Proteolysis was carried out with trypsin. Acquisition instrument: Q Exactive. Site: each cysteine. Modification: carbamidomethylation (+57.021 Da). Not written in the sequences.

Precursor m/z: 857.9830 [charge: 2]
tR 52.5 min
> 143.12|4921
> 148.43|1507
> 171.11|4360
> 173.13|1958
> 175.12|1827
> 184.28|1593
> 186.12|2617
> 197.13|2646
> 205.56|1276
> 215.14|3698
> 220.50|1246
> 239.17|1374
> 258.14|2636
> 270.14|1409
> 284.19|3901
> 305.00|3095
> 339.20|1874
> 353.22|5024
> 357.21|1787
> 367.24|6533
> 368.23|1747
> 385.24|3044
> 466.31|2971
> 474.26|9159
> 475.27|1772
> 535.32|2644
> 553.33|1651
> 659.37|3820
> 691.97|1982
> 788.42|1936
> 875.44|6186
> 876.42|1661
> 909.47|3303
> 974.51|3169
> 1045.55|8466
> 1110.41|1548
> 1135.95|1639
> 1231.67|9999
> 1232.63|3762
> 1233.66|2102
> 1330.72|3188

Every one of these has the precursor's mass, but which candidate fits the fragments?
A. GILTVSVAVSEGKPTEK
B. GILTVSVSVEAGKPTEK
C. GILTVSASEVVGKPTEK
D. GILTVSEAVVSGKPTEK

A, GILTVSVAVSEGKPTEK. Compare the matched b and y ions: 11 for A, 8 for B, 7 for C and 7 for D.

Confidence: 99%
Labelled peaks:
1231.67: y12+
474.26: y4+
1045.55: y10+
367.24: b4-H2O+
875.44: y8+
143.12: a2+
171.11: b2+
284.19: b3+
659.37: y6+
215.14: int LT
1330.72: y13+
974.51: y9+
385.24: b4+
466.31: b5-H2O+
197.13: int LT-H2O
258.14: y2-H2O+
186.12: int GK
788.42: y7+
553.33: b6-H2O+